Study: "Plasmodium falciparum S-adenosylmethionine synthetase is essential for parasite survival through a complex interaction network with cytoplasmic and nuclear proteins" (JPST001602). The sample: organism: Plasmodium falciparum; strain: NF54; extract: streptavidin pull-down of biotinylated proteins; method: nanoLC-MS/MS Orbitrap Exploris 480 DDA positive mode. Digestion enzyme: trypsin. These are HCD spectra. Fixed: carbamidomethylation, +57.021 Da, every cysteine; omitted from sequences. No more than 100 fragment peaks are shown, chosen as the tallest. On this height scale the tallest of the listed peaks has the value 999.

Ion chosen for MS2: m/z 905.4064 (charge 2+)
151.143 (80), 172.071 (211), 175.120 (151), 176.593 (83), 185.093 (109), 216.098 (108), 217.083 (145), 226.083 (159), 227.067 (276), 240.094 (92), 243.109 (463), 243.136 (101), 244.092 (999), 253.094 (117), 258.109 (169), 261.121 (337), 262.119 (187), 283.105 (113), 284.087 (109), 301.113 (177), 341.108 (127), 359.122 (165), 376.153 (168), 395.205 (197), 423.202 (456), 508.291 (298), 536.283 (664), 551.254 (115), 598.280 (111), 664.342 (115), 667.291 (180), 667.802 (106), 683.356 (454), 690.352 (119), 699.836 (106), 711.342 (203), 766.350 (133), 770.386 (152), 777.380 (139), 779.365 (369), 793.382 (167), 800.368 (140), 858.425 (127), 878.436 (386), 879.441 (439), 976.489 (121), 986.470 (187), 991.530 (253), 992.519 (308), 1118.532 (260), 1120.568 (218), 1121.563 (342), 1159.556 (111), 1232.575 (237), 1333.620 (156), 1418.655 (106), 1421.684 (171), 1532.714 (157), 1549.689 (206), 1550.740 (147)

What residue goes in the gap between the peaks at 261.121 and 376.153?
Gap 115.032: aspartate (D), residue mass 115.027.

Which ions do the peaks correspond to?
243.109 is y_2-H2O, 244.092 is y_2-NH3, 261.121 is y_2, 359.122 is y_3-NH3, 376.153 is y_3, 395.205 is a_4, 423.202 is b_4, 508.291 is a_5, 536.283 is b_5, 551.254 is b_10-NH3^2, 683.356 is b_6, 766.350 is b_14-H2O^2, 770.386 is b_7, 986.470 is b_9-H2O, 1118.532 is b_10, 1232.575 is b_11, 1333.620 is b_12, 1549.689 is b_14

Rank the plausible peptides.
GIDHIFSSFNNTTDQN (near certain, 99%)

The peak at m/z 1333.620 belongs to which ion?
Peak m/z 1333.620 -> b_12: the first 12 residues (GIDHIFSSFNNT), charge 1+.

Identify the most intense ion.
m/z 244.092 = y_2-NH3; the last 2 residues (QN), charge 1+ after loss of ammonia.

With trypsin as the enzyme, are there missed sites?
There are none.

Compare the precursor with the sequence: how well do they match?
Calculated m/z 905.4056 implies an error of +0.9 ppm.